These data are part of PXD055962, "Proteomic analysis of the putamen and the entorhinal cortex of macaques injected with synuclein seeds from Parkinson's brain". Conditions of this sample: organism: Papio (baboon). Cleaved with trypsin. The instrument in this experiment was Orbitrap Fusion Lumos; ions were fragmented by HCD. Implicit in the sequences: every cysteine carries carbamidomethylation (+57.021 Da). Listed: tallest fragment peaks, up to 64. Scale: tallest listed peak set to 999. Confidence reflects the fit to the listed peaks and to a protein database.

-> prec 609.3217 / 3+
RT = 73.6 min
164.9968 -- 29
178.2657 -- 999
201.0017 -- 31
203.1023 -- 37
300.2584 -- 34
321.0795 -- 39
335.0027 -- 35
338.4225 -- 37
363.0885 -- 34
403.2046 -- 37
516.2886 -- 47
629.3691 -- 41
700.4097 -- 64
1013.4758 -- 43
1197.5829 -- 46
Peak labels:
* 403.20 = y3
* 516.29 = y4
* 629.37 = y5
* 700.41 = y6
* 1013.48 = b9
* 1197.58 = b11
Top hit: NDLYHAGELLALLNNR (very likely, 90%)
Mods: none
Elemental formula: C80H128N24O25
Mass error: -2.7 ppm
Intensity explained: 18%
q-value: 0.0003
Residues whose order the peaks leave open: N1-L9, N14-R16